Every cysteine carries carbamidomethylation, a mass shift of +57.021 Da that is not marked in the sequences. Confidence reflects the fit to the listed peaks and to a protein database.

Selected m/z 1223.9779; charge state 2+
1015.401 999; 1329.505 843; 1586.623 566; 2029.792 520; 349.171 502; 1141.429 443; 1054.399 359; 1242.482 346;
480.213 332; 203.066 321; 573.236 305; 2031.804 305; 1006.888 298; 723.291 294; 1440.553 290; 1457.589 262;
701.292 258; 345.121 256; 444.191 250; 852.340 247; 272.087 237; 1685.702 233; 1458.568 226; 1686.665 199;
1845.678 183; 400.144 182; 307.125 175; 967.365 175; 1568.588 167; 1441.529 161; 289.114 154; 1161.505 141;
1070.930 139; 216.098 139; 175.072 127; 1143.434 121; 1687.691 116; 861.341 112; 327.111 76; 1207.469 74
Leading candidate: DSSQPSCVEQSTSSDENEMSDK, 99%
Chemical formula: C92H147N27O47S2
Theoretical neutral mass: 2445.9384 Da
Precursor mass error: +1.2 ppm
Precursor neutral mass: 2445.941 Da
Residues the ladder does not order: D1-S2, S3-Q4, P5-C7, E9-Q10, N17-E18, S20-K22
Annotation:
ion	m/z
y3+	349.17
y4+	480.21
y6+	723.29
y7+	852.34
y8+	967.37
y9+	1054.40
y10+	1141.43
y11+	1242.48
y12+	1329.51
y14+	1586.62
y15+	1685.70
y18+	2029.79
y18++	1015.40
b2+	203.07
b8+	861.34
y13-NH3+	1440.55
y14-H2O+	1568.59
y18-NH3++	1006.89
y19-NH3++	1070.93
b3-H2O+	272.09
b4-H2O+	400.14
a2+	175.07
int(SQ)	216.10
int(PSC-H2O)	327.11
int(PSC)	345.12
int(PSCV)	444.19
int(PSCVE)	573.24
int(PSCVEQ)	701.29

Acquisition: The sample was taken from Homo sapiens. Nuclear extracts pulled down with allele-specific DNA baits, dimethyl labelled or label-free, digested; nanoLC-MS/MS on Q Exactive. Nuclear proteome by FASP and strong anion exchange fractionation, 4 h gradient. Experimental condition: strain: LoVo. Peptides were produced with trypsin as the protease. How were the ions fragmented? By HCD.